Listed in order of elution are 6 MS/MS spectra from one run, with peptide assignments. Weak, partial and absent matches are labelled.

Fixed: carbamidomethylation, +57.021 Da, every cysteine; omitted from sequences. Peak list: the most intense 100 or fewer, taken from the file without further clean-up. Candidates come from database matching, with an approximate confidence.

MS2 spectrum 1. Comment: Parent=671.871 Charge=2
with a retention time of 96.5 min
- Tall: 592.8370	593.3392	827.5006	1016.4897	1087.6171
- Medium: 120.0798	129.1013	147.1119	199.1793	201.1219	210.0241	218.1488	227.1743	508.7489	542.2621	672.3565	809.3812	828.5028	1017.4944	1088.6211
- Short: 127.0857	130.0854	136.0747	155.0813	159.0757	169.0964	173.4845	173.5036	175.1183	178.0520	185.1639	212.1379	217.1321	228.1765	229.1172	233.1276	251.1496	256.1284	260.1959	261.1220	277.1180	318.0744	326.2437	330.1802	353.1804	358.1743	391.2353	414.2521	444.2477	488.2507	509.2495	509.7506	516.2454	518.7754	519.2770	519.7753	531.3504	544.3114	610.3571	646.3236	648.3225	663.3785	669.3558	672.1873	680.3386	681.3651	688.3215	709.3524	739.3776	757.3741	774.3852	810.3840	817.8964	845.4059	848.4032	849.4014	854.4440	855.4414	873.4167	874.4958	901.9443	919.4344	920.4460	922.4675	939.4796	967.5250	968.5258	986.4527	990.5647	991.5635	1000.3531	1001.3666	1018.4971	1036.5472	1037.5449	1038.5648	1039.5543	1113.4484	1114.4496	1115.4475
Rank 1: TGPPYPQASLLAK (99%)
Identified fragments: y1-H2O 129.10, y1-NH3 130.09, imm(Y) 136.07, y1 147.11, b2 159.08, y2-NH3 201.12, y2 218.15, b3 256.13, b4 353.18, internal PPY 358.17, y8²⁺ 414.25, a5 488.25, b5 516.25, y5 531.35, y10²⁺ 544.31, y11²⁺ 592.84, y11²⁺ M+1 593.34, internal PQASLL 610.36, y8 827.50, y8 M+1 828.50, y9 990.56, y9 M+1 991.56, y10 1087.62, y10 M+1 1088.62
Apparently also in the isolation window: LLVPAAEGEDSLK, charge 2, m/z 671.37; its peaks: b2 227.17, y2 260.20, b3 326.24, y6 648.32, y8 848.40, y9 919.43, y10 1016.49

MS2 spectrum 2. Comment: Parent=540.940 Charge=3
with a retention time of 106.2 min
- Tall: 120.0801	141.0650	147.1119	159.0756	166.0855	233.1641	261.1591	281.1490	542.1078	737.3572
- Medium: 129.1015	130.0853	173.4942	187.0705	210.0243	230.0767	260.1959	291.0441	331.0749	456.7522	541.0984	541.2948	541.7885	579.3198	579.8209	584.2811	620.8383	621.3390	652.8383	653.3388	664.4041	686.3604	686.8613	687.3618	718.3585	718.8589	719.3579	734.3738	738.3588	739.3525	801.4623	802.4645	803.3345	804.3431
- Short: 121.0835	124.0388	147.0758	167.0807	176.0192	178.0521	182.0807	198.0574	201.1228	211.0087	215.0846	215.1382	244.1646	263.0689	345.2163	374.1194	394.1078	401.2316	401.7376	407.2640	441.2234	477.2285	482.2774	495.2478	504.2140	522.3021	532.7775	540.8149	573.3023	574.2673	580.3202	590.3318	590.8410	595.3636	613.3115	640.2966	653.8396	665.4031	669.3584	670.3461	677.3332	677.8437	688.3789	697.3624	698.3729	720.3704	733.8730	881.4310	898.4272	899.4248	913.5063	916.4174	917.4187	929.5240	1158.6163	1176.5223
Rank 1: KIYANFFPYGDASK (90%)
Identified fragments: imm(F) 120.08, imm(F) M+1 121.08, y1-H2O 129.10, y1-NH3 130.09, y1 147.11, y5 477.23, b5-NH3 573.30, b5 590.33, y6 640.30, b6-NH3 720.37, y7 737.36, y7 M+1 738.36
Apparently also in the isolation window: GEMM(ox)DLQHGSLFLK, charge 3, m/z 541.26; its peaks: b2 187.07, y2 260.20, y3 407.26, y6 664.40, y7 801.46, y8 929.52

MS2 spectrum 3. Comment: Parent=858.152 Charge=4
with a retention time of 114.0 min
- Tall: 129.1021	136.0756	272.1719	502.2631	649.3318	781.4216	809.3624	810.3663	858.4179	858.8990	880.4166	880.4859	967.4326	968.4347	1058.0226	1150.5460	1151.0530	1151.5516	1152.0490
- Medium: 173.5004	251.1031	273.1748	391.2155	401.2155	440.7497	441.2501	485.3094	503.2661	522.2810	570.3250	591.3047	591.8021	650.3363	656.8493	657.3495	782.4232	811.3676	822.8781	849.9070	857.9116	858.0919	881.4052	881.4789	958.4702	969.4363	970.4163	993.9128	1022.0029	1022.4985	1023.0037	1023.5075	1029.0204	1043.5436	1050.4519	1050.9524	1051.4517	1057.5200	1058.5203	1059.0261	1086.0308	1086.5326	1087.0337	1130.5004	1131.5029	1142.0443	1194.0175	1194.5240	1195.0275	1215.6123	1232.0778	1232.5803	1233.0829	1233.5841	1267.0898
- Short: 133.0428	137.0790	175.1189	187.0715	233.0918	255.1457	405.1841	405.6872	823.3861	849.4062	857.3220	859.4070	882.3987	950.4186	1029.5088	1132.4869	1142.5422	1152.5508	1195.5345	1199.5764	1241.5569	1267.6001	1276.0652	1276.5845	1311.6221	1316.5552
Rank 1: SGVKPTPNVYSSLLSSHCQAGEYSACFTEPR (99%)
Identified fragments: imm(C(cam)) 133.04, imm(Y) 136.08, imm(Y) M+1 137.08, y1 175.12, internal GE 187.07, internal YS-H2O 233.09, internal YS 251.10, y2-NH3 255.15, y2 272.17, y2 M+1 273.17, b8²⁺ 391.22, y3 401.22, y6²⁺ 405.18, y6²⁺ M+1 405.69, b9²⁺ 440.75, b9²⁺ M+1 441.25, y4 502.26, y4 M+1 503.27, b10²⁺ 522.28, b6 570.33, y5 649.33, y5 M+1 650.34, b13-H2O²⁺ 656.85, b13-H2O²⁺ M+1 657.35, b8 781.42, b8 M+1 782.42, y6 809.36, y6 M+1 810.37, y6 M+2 811.37, b9 880.49, y8 967.43, y8 M+1 968.43, y8 M+2 969.44, y17²⁺ 993.91, b19²⁺ 1022.00, b19²⁺ M+1 1022.50, b19²⁺ M+2 1023.00, b19²⁺ M+3 1023.51, b10 1043.54, y18²⁺ 1050.45, y18²⁺ M+1 1050.95, y18²⁺ M+2 1051.45, b20²⁺ 1057.52, b20²⁺ M+1 1058.02, b20²⁺ M+2 1058.52, b20²⁺ M+3 1059.03, b21²⁺ 1086.03, b21²⁺ M+1 1086.53, b21²⁺ M+2 1087.03, y9 1130.50, y9 M+1 1131.50, b22²⁺ 1150.55, b22²⁺ M+1 1151.05, b22²⁺ M+2 1151.55, b22²⁺ M+3 1152.05, y21²⁺ 1194.02, y21²⁺ M+1 1194.52, y21²⁺ M+2 1195.03, y21²⁺ M+3 1195.53, b23²⁺ 1232.08, b23²⁺ M+1 1232.58, b23²⁺ M+2 1233.08, b23²⁺ M+3 1233.58, b24-NH3²⁺ 1267.09, b24-NH3²⁺ M+1 1267.60, y11 1316.56

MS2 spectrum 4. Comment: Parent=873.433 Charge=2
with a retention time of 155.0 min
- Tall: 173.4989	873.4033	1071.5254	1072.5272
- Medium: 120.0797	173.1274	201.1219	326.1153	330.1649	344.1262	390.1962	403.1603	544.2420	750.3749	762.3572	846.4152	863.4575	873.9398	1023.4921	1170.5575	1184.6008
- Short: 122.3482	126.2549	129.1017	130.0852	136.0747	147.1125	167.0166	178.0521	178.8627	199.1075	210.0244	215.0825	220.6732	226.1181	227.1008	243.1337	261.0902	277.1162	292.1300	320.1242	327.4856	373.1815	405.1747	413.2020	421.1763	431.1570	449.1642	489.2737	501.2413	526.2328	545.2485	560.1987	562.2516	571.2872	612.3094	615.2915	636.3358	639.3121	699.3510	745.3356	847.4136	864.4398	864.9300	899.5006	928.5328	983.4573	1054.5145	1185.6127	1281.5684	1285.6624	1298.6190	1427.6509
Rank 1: SIEMTIPQFQNFYK (99%)
Identified fragments: imm(F) 120.08, y1-H2O 129.10, y1-NH3 130.09, imm(Y) 136.07, y1 147.11, a2 173.13, b2 201.12, internal PQ 226.12, internal IE 243.13, internal EM 261.09, b3 330.16, internal PQFQ 501.24, b5-H2O 544.24, b5-H2O M+1 545.25, b5 562.25, y4 571.29, internal PQFQN 615.29, y5 699.35, internal PQFQNF 762.36, y6 846.42, y6 M+1 847.41, p-H2O²⁺ 864.44, p-NH3²⁺ 864.93, y8-NH3 1054.51, y8 1071.53, y8 M+1 1072.53, y9 1184.60, y9 M+1 1185.61, y10 1285.66

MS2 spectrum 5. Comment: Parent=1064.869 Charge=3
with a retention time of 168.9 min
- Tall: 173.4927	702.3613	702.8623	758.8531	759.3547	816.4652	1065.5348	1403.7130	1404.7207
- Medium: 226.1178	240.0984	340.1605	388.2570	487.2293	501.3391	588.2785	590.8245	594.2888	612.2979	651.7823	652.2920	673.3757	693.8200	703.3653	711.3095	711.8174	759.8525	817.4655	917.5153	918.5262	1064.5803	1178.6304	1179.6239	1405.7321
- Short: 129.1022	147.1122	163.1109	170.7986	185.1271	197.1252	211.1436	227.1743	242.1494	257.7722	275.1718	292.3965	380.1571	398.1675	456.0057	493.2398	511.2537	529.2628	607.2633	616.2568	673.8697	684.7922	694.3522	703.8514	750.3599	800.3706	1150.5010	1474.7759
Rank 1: EQGTLTGMNETSATLIAAPQNFTPSMILQK (90%)
Identified fragments: y1-H2O 129.10, y1 147.11, b2-H2O 240.10, y2 275.17, internal PQN 340.16, y3 388.26, b4-H2O 398.17, internal PQNF 487.23, y4 501.34, b5-H2O 511.25, b5 529.26, internal PQNFT 588.28, b6-H2O 612.30, y12²⁺ 702.36, y12²⁺ M+1 702.86, y12²⁺ M+2 703.37, b8-H2O 800.37, y7 816.47, y7 M+1 817.47, y8 917.52, y8 M+1 918.53, y10 1178.63, y10 M+1 1179.62, y13 1474.78

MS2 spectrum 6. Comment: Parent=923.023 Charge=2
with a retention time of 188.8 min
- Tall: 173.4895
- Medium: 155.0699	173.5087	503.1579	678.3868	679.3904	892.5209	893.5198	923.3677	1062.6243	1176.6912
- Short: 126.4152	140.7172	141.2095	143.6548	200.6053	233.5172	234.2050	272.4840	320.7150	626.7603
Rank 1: EAVQELLAVLTPFTSVK (60%)
Identified fragments: y6 678.39, y8 892.52, y8 M+1 893.52, y10 1062.62

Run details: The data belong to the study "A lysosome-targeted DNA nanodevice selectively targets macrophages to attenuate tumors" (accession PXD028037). Source organism: Mus musculus. For digestion, trypsin was used. Acquisition: HCD on Orbitrap Fusion Lumos.